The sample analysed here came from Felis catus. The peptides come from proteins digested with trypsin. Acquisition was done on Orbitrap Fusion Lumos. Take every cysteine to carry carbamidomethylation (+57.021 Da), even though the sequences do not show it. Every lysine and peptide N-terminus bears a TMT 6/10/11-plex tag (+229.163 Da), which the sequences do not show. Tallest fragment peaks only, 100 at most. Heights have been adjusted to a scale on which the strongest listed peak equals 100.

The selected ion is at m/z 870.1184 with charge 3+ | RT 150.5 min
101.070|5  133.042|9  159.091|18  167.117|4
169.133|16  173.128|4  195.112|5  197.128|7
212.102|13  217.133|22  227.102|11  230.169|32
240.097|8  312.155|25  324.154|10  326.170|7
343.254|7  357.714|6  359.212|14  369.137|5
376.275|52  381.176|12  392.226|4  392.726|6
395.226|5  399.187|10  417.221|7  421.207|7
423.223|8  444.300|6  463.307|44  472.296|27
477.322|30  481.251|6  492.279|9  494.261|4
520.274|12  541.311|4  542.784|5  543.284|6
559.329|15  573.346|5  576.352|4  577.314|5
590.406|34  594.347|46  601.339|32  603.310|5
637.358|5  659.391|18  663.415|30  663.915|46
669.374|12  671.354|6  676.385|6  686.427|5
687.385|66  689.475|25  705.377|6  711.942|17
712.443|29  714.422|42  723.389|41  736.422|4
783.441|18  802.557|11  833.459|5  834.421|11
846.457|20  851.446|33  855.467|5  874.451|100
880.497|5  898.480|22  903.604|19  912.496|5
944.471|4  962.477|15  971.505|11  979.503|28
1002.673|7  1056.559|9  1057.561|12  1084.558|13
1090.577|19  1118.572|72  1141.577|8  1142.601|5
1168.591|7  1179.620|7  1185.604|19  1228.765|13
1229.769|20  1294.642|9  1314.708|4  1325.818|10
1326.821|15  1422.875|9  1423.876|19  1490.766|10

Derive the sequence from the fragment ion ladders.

At charge 3+, a precursor m/z of 870.1184 gives a neutral mass of 2607.333 Da.

y series, read from the C-terminus, starting from water plus a proton (19.018):
y1 376.275: +357.257 = K(+229.16)
y2 463.307: +87.032 = S
y3 594.347: +131.040 = M
y4 723.389: +129.042 = E
y5 851.446: +128.057 = Q
y6 979.503: +128.057 = Q
y8 1179.620: +200.117 = a gap that fits L/I + S, or T + V (order open)
y9 1294.642: +115.022 = D
y11 1490.766: +196.124 = a gap that fits P + V (order open)
Remainder from the last y ion to MH+: 1117.57 = a gap, left open

Beginning at a proton (1.007), read the b ions from the N-terminus:
b1 343.254: +342.247 = L/I with the terminal +229.16
b2 472.296: +129.042 = E
b3 601.339: +129.043 = E
b4 714.422: +113.083 = L/I
b5 874.451: +160.029 = C(+57.02)
b6 971.505: +97.054 = P
b7 1118.572: +147.067 = F

Sequence with mass gaps: LEELCPF{196.124}D{200.117}QQEMSK. L = Leu or Ile.

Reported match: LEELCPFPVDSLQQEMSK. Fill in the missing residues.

PV weighs 196.121, for the gap of 196.124.
SL weighs 200.116, for the gap of 200.117.
Whole peptide: calculated 2607.333 Da, measured 2607.333.

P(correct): 0.99
Annotated peaks: [(101.070, "imm. Q"), (133.042, "imm. C(cam)"), (230.169, "tag ion"), (312.155, "int. PVD"), (343.254, "b1"), (376.275, "y1"), (399.187, "int. PVDS"), (417.221, "y5-H2O(2+)"), (444.300, "a2"), (463.307, "y2"), (472.296, "b2"), (481.251, "y6-H2O(2+)"), (573.346, "a3"), (577.314, "y3-NH3"), (594.347, "y3"), (601.339, "b3"), (686.427, "a4"), (705.377, "y4-H2O"), (714.422, "b4"), (723.389, "y4"), (834.421, "y5-NH3"), (846.457, "a5"), (851.446, "y5"), (874.451, "b5"), (962.477, "y6-NH3"), (971.505, "b6"), (979.503, "y6"), (1090.577, "a7"), (1118.572, "b7"), (1179.620, "y8"), (1294.642, "y9"), (1490.766, "y11")]
Another precursor seems to contribute: EISQPNWTPPPEVTLVLTK, 3+, precursor 869.83. Ions: y2 477.322, b3 559.329, y3 590.406, b4 687.385, y4 689.475, y5 802.557, b6 898.480, y6 903.604, y7 1002.673, b7 1084.558, b8 1185.604, y9 1228.765, y10 1325.818, y11 1422.875